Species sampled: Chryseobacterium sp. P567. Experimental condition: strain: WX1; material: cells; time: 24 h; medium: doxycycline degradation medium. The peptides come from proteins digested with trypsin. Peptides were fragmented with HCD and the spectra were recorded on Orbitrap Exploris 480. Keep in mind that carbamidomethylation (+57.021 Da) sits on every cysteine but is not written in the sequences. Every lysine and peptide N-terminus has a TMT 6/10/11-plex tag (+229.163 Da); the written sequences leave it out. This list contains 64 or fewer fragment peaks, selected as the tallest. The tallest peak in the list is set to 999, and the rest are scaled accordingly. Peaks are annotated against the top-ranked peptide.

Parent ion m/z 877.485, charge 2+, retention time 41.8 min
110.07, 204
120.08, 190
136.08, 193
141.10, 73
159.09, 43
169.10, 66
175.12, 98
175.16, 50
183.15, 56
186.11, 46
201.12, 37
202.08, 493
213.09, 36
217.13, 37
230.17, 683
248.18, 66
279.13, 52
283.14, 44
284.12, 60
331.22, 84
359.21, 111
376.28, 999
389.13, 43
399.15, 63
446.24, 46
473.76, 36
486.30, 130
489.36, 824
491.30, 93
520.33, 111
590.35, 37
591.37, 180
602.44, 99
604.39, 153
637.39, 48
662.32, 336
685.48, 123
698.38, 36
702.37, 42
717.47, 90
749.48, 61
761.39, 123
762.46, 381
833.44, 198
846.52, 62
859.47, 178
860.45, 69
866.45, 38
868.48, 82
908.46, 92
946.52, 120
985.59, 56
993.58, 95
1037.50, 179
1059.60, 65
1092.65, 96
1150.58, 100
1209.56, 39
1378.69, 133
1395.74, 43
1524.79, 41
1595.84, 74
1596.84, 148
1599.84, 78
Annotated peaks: 376.28: y1, 491.30: y2, 604.39: y3, 717.47: y4, 846.52: y5, 993.58: y6, 1092.65: y7, 698.38: y10(2+), 359.21: b1, 446.24: b2, 662.32: b4, 761.39: b5, 908.46: b6, 1037.50: b7, 1150.58: b8, 1378.69: b10, 331.22: a1, 868.48: parent-H2O(2+), 120.08: imm(F), 230.17: tag ion
Peptide matches: {"ESTDVFELLDK": 0.99}
Modifications: only the fixed ones
Matched intensity: 43%
Neutral mass: 1752.955 Da
Residues whose order the peaks leave open: T3-D4